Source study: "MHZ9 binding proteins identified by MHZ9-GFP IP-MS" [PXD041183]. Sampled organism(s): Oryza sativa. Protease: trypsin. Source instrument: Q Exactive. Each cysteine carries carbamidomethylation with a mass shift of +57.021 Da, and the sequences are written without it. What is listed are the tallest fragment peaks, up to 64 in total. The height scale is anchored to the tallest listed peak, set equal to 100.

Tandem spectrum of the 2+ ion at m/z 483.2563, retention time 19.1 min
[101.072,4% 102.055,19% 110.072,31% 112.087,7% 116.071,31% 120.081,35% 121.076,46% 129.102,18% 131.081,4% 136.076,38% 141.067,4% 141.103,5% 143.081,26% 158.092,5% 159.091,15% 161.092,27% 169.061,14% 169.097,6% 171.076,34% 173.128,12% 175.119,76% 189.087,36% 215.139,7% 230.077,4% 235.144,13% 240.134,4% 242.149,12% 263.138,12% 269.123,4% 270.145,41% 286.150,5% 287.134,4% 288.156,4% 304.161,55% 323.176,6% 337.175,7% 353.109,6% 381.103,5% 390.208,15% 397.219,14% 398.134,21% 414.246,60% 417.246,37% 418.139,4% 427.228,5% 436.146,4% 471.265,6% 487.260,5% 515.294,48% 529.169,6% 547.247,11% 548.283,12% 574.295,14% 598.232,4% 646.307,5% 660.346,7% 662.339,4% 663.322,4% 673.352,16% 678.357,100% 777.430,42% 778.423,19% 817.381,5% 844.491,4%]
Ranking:
  STVYTPAAR | 99%
Calculated mass: 964.4978 Da
Precursor error: +0.3 ppm
Backbone bonds with an ion: 5 of 8
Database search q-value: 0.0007
Source protein: Linoleate 9S-lipoxygenase 2 (LOX1.1, P29250)
Protein's organism: Oryza sativa
Measured neutral mass: 964.498 Da
Order taken from the database: S1-T2, P6-A8
Labelled peaks:
| m/z | ion |
|---|---|
| 678.357 | y6+ |
| 175.119 | y1+ |
| 414.246 | y4+ |
| 515.294 | y5+ |
| 777.430 | y7+ |
| 270.145 | b3-H2O+ |
| 136.076 | imm(Y) |
| 189.087 | b2+ |
| 171.076 | b2-H2O+ |
| 161.092 | a2+ |
| 143.081 | internal AA |
| 397.219 | y4-NH3+ |
| 235.144 | internal VY-CO |
| 263.138 | internal VY |
| 660.346 | y6-H2O+ |
| 112.087 | imm(R-NH3) |
| 169.097 | internal PA |
| 158.092 | y1-NH3+ |
| 141.103 | internal PA-CO |
| 240.134 | internal PAA |
| 288.156 | b3+ |